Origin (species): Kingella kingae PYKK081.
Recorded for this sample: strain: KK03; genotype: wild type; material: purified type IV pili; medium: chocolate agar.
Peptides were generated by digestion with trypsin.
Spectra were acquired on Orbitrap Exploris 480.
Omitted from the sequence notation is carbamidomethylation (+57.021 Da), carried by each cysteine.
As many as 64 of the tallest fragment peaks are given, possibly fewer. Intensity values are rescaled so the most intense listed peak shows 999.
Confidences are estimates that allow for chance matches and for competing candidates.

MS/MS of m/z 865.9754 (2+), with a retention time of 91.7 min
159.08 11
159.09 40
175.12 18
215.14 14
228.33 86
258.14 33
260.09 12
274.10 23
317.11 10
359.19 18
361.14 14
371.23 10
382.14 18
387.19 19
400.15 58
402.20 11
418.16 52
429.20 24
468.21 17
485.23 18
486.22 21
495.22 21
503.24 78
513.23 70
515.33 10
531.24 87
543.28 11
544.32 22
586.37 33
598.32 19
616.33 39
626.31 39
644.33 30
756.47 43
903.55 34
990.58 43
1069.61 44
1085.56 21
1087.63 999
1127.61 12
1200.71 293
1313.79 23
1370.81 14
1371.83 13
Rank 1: TGN[+0.9840]SGILPSFGIAGLAVR
P(correct): 98%
Modifications: deamidation on N3 | Formula: C77H127N21O24 | Calculated monoisotopic mass: 1729.9363 Da | Precursor error: -0.0 ppm | Share of listed intensity explained: 85% | Backbone bonds with an ion: 12 of 17 | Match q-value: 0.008 | Protein's organism: Kingella kingae | Observed mass: 1729.936 Da | Stretches of unproven order: T1-G2, G11-I12, G14-V17
Explained peaks: 159.08 b2 | 175.12 y1 | 258.14 int SGI | 260.09 int GN[+0.9840]S | 274.10 b3 | 317.11 int GN[+0.9840]SG | 361.14 b4 | 371.23 int SGIL | 400.15 b5-H2O | 418.16 b5 | 503.24 a6 | 513.23 b6-H2O | 515.33 y5 | 531.24 b6 | 544.32 y11 2+ | 586.37 y6 | 616.33 a7 | 626.31 b7-H2O | 644.33 b7 | 756.47 y8 | 903.55 y9 | 990.58 y10 | 1069.61 y11-H2O | 1087.63 y11 | 1200.71 y12 | 1313.79 y13 | 1370.81 y14